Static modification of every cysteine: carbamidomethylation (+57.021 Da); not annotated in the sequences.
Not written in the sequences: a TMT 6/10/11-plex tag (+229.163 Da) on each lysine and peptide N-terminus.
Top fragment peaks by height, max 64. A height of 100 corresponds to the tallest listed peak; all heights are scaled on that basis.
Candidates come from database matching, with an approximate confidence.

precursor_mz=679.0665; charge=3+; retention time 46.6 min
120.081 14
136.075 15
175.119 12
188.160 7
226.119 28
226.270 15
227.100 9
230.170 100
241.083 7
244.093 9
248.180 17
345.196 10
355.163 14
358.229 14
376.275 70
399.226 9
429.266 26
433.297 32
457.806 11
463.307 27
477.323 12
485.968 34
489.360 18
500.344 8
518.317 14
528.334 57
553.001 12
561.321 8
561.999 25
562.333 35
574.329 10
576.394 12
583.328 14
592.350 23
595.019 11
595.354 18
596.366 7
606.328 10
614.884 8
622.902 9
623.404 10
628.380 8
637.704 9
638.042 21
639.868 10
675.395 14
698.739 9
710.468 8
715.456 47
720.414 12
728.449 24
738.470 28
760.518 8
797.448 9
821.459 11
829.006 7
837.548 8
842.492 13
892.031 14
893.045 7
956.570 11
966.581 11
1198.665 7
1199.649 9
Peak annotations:
m/z 230.170: tag ion
m/z 355.163: internal EPQ
m/z 358.229: b1
m/z 376.275: y1
m/z 429.266: b2
m/z 489.360: y2
m/z 500.344: a3
m/z 528.334: b3
m/z 715.456: y4
m/z 738.470: b5
m/z 966.581: b7
Candidate: QAVPIVEPQEPEIK [very strong]
Modifications: only the fixed ones | Chemical formula: C87[13C]8H157N19[15N]2O27 | Precursor mass error: +0.5 ppm | Matched intensity: 35% | Species: Homo sapiens | Measured neutral mass: 2034.178 Da | Residues the ladder does not order: P4-I5, V6-E7, P8-E10, P11-E12

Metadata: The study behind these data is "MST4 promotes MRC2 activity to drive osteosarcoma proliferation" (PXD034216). The material is from Homo sapiens. Experimental condition: strain: SaOS-2; material: osteosarcoma cells; tmt mix: MST4 overexpression and empty vector control, three replicates each. Proteins were proteolysed with trypsin. Note that the data were acquired on Orbitrap Fusion with HCD fragmentation.